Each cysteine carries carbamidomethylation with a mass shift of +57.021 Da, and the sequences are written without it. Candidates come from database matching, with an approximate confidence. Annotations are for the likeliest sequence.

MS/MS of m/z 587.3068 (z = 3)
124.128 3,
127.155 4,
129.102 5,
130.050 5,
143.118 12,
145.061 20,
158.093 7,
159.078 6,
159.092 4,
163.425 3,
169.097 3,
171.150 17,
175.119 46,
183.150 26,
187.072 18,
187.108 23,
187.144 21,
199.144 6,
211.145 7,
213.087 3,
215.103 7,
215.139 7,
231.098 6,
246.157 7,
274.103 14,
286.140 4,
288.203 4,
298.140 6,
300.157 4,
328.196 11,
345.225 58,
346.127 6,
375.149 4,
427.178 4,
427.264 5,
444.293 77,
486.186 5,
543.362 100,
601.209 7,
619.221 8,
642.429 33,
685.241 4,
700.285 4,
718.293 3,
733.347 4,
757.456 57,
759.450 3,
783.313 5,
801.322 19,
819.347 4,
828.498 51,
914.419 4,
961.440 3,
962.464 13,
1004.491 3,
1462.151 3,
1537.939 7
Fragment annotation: 145.061 -> b2 | 158.093 -> y1-NH3 | 159.078 -> int GE-CO | 171.150 -> int VV-CO | 175.119 -> y1 | 187.072 -> int GE | 187.108 -> int DV-CO | 187.144 -> int TI-CO | 199.144 -> int VV | 213.087 -> int ET-H2O | 215.103 -> int DV | 215.139 -> int TI | 231.098 -> int ET | 274.103 -> b3 | 286.140 -> int ADV | 288.203 -> y2 | 300.157 -> int IAD | 328.196 -> y3-NH3 | 345.225 -> y3 | 346.127 -> int TED | 375.149 -> b4 | 427.264 -> y4-NH3 | 444.293 -> y4 | 486.186 -> b5-H2O | 543.362 -> y5 | 601.209 -> b6-H2O | 619.221 -> b6 | 642.429 -> y6 | 700.285 -> b7-H2O | 718.293 -> b7 | 757.456 -> y7 | 801.322 -> b8-H2O | 819.347 -> b8 | 828.498 -> y8 | 914.419 -> b9-H2O
Sequence: SGETEDVTIADVVVGIR
P(correct): 99%
Elemental formula: C74H126N20O29
Calculated mass: 1758.9000 Da
Error: -0.8 ppm
Explained intensity: 83%
Order not fixed by the main ion series: S1-G2, E5-D6

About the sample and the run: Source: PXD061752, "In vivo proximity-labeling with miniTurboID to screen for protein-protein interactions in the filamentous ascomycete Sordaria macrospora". Species sampled: Sordaria macrospora. Sample details: material: mycelium, biotin affinity-enriched proteins; medium: Biomalt maize medium. The peptides come from proteins digested with trypsin. Note that the instrument was Q Exactive HF. Note that fragments of known charge are reported as if singly charged.